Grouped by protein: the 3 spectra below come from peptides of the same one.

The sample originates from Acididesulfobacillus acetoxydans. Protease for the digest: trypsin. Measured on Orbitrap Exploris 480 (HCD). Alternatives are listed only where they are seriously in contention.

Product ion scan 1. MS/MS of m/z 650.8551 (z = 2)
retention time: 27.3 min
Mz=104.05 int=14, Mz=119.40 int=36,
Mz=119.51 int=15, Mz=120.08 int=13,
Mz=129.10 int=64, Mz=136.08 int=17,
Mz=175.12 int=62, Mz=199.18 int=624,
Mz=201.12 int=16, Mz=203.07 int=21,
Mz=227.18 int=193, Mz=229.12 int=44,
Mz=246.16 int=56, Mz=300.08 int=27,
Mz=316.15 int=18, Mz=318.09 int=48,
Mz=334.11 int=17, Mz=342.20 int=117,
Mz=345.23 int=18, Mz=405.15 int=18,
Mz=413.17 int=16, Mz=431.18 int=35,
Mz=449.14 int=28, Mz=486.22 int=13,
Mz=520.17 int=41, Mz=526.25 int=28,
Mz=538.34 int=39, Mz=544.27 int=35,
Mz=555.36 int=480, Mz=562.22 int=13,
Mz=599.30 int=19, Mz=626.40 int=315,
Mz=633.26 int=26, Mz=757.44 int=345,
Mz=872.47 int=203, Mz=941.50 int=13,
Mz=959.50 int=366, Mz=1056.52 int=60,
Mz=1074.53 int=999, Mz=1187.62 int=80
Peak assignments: 175.12 [y1 +R], 246.16 [y2 +A], 345.23 [y3 +V], 555.36 [y5 +PL], 626.40 [y6 +A], 757.44 [y7 +M], 872.47 [y8 +D], 959.50 [y9 +S], 1074.53 [y10 +D], 1187.62 [y11 +L], 227.18 [b2 +LL], 342.20 [b3 +D], 544.27 [b5 +SD], 538.34 [y5-17], 941.50 [y9-18], 1056.52 [y10-18], 526.25 [b5-18], 199.18 [a2], 201.12 [int. LD-28], 203.07 [int. DS], 229.12 [int. LD], 300.08 [int. DSD-18], 318.09 [int. DSD], 334.11 [int. SDM], 405.15 [int. SDMA], 431.18 [int. LDSD], 449.14 [int. DSDM], 104.05 [immonium M]
Proposed peptide: LLDSDMAPLVAR 99%

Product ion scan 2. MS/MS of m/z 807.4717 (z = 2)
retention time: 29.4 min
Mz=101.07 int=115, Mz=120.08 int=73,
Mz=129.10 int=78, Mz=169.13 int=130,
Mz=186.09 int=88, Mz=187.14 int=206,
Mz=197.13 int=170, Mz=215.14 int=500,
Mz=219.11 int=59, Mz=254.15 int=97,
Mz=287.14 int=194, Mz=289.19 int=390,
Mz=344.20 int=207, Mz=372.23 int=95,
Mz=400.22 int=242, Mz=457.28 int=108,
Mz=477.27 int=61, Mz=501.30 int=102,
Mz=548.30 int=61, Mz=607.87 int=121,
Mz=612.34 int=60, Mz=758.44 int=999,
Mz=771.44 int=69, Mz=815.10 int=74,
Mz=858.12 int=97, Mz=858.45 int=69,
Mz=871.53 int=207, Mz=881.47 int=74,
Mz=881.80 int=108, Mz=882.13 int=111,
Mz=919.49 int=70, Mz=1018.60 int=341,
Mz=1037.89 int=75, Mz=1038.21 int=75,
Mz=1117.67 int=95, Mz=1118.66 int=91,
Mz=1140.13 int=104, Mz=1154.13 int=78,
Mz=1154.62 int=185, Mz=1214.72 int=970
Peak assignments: 289.19 [y3 +AAK], 477.27 [y5 +ST], 548.30 [y6 +A], 758.44 [y8 +PL], 871.53 [y9 +I], 1018.60 [y10 +F], 1117.67 [y11 +V], 1214.72 [y12 +P], 607.87 [y12(2+)], 215.14 [b2 +LT], 400.22 [b4 +GQ], 129.10 [y1-18], 372.23 [y4-18], 197.13 [b2-18], 254.15 [b3-18], 187.14 [a2], 186.09 [int. GQ], 287.14 [int. TGQ], 344.20 [int. PVF], 457.28 [int. PVFI], 101.07 [immonium Q], 120.08 [immonium F]
Proposed peptide: LTGQPVFIPLASTAAK 99%

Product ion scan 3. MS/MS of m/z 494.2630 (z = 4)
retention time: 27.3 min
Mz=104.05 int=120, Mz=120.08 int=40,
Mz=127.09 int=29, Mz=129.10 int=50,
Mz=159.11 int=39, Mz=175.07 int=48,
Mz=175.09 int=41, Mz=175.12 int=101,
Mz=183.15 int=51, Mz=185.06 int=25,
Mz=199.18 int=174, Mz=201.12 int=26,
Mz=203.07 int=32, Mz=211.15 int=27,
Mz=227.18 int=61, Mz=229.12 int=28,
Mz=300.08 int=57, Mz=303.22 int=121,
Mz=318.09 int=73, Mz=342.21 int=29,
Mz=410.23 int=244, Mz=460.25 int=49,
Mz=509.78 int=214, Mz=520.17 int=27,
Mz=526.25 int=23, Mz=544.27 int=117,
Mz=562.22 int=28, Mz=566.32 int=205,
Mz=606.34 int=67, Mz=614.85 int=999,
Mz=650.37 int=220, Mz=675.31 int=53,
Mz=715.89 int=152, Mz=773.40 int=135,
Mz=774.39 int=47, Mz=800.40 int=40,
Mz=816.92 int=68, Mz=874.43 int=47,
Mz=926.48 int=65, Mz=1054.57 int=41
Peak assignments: 175.12 [y1 +R], 303.22 [y2 +K], 460.25 [y7(2+)], 509.78 [y8(2+) +V], 566.32 [y9(2+) +L], 614.85 [y10(2+) +P], 410.23 [y10(3+)], 650.37 [y11(2+) +A], 715.89 [y12(2+) +M], 773.40 [y13(2+) +D], 816.92 [y14(2+) +S], 874.43 [y15(2+) +D], 227.18 [b2 +LL], 342.21 [b3 +D], 544.27 [b5 +SD], 675.31 [b6 +M], 606.34 [y10-17(2+)], 526.25 [b5-18], 199.18 [a2], 175.07 [int. DS-28], 183.15 [int. PL-28], 185.06 [int. DS-18], 201.12 [int. LD-28], 203.07 [int. DS], 211.15 [int. PL], 229.12 [int. LD], 300.08 [int. DSD-18], 318.09 [int. DSD], 104.05 [immonium M]
Proposed peptide: LLDSDMAPLVAREMEKR 99%

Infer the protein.
Coenzyme A disulfide reductase (DEACI_2851, A0A8S0W420).

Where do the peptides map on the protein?
LLDSDMAPLVAR (195-206), LLDSDMAPLVAREMEKR (195-211), LTGQPVFIPLASTAAK (299-314).

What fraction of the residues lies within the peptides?
Residue count: 33 covered of 559 total (6%).